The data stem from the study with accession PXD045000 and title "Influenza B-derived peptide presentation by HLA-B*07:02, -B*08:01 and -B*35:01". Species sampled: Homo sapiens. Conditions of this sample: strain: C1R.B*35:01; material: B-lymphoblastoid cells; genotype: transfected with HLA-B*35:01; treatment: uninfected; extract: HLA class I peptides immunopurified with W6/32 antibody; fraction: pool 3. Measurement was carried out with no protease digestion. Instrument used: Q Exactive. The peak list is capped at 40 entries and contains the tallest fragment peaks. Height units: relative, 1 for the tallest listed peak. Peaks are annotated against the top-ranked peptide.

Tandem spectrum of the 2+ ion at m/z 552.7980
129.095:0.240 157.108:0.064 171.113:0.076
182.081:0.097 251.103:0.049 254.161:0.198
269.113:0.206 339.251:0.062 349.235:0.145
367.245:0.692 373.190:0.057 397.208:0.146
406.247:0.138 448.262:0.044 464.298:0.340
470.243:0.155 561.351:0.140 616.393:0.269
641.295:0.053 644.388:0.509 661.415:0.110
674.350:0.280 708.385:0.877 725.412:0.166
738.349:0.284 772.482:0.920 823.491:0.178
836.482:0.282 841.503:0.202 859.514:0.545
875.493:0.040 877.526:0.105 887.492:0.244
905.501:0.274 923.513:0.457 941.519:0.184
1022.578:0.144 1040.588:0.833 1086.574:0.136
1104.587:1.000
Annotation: 182.081 = y1 | 251.103 = y2-H2O | 254.161 = b2 | 269.113 = y2 | 339.251 = a3 | 349.235 = b3-H2O | 367.245 = b3 | 373.190 = int(PM(ox)K) | 397.208 = y3 | 464.298 = b4 | 470.243 = int(PPM(ox)K) | 561.351 = b5 | 641.295 = y5 | 644.388 = b6-CH4SO | 674.350 = y6-CH4SO | 708.385 = b6 | 738.349 = y6 | 772.482 = b7-CH4SO | 836.482 = b7 | 859.514 = b8-CH4SO | 905.501 = b8-H2O | 923.513 = b8 | 1104.587 = precursor
Candidate: RPLPPM(ox)KSY
Reliability: secure
Not ruled out: nothing close
Modifications: oxidation on M6; Chemical formula: C50H81N13O13S; Precursor error: +1.5 ppm; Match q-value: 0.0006; Protein: Large ribosomal subunit protein uL2m (MRPL2, Q5T653); Location: 287-295; Taxon: Homo sapiens; Stretches of unproven order: R1-P2